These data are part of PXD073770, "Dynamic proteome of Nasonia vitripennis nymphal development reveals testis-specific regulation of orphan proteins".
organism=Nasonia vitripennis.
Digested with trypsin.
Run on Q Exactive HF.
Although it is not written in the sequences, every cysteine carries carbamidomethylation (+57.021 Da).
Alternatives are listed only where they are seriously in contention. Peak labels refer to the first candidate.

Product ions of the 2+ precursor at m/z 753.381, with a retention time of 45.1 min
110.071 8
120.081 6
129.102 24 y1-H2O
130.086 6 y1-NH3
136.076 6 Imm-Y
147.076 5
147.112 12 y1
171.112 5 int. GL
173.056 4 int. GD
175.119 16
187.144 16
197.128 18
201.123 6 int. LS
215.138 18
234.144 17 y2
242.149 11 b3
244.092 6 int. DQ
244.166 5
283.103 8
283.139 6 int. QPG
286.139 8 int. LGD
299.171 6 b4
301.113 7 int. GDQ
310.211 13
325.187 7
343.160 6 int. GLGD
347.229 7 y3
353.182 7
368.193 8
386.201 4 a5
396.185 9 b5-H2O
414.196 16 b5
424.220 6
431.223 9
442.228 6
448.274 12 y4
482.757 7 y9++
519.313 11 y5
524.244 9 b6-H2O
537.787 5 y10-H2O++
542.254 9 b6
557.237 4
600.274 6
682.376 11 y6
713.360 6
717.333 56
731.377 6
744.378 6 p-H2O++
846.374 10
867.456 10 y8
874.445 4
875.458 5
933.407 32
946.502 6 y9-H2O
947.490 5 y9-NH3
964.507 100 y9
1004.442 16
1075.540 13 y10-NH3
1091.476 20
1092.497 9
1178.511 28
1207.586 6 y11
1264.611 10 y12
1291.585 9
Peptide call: AGLGDQPGQYATLSK (very high, 99%)
Monoisotopic mass: 1504.7522 Da
Matched intensity: 51%
Bonds covered: 11 of 14
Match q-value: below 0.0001
Observed mass: 1504.747 Da
Stretches of unproven order: A1-L3, G8-Q9
Further peaks fit a co-eluting peptide: ITLSSASEPAGAMDR [z=2] - y1 175.119, b2 215.138, y7 717.333, y8 846.374, y9 933.407, y10 1004.442, y11 1091.476, y12 1178.511, y13 1291.585